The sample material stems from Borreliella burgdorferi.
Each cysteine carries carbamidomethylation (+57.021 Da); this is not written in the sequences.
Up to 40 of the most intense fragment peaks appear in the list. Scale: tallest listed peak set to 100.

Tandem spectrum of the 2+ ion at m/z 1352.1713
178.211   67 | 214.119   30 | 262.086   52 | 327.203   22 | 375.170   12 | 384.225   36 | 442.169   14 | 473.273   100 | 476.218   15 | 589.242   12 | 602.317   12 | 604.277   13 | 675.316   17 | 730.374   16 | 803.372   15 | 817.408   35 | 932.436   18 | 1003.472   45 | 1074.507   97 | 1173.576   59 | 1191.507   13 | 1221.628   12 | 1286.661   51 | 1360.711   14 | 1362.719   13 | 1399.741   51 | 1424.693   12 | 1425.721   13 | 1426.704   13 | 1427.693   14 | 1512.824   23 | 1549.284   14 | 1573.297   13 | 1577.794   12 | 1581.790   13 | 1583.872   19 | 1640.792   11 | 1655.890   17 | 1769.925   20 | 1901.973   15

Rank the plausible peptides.
* NM[Oxidation]ITGAAQMDAAILLVAADSGAEPQTK [99%]

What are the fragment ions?
473.273 is y4 | 602.317 is y5 | 730.374 is y7 | 817.408 is y8 | 932.436 is y9 | 1003.472 is y10 | 1074.507 is y11 | 1173.576 is y12 | 1286.661 is y13 | 1399.741 is y14 | 1512.824 is y15 | 1583.872 is y16 | 1769.925 is y18 | 1221.628 is y25(2+) | 262.086 is b2 | 375.170 is b3 | 476.218 is b4 | 604.277 is b6 | 675.316 is b7 | 803.372 is b8 | 1191.507 is b12